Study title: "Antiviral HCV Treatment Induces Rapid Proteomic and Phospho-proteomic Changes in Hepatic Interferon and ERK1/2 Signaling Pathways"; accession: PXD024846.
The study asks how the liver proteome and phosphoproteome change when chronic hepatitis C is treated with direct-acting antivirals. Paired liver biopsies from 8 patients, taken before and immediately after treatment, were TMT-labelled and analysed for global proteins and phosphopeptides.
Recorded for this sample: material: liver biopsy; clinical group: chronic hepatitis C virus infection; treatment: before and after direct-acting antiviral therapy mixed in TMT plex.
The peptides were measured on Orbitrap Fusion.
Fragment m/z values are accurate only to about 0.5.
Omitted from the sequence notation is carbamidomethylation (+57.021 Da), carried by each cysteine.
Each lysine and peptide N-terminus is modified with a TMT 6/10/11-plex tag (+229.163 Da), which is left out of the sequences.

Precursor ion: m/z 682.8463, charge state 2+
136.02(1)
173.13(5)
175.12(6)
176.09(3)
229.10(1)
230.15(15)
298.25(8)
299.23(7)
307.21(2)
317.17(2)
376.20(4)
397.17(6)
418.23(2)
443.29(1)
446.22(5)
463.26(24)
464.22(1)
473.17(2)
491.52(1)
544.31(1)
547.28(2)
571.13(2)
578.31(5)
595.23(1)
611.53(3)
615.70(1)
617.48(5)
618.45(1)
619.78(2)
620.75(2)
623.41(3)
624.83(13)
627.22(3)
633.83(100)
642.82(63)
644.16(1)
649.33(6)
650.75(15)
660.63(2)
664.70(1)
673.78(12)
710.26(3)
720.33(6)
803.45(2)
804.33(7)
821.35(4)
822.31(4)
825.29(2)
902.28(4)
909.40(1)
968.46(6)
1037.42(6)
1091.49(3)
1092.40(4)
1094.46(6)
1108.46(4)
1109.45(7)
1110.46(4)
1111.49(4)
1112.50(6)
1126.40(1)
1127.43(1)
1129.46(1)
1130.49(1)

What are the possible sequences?
S[Phospho]FTAADSK, near certain, 99%

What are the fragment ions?
  376.20 y1
  397.17 b1
  463.26 y2
  464.22 y2+i
  547.28 b3-H3PO4
  578.31 y3
  627.22 b3-H2O
  633.83 p-H3PO4²⁺
  649.33 y4
  673.78 p-H2O²⁺
  720.33 y5
  804.33 b6-H3PO4
  821.35 y6
  902.28 b6
  968.46 y7

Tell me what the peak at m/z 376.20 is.
You are looking at y1 at m/z 376.20, which corresponds to the last residue (K), charge 1+.

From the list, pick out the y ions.
y1, y2, y3, y4, y5, y6 and y7.

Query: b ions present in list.
b1 and b6.

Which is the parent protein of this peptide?
Solute carrier family 66 member 2 (SLC66A2, Q8N2U9), residues 110 to 117.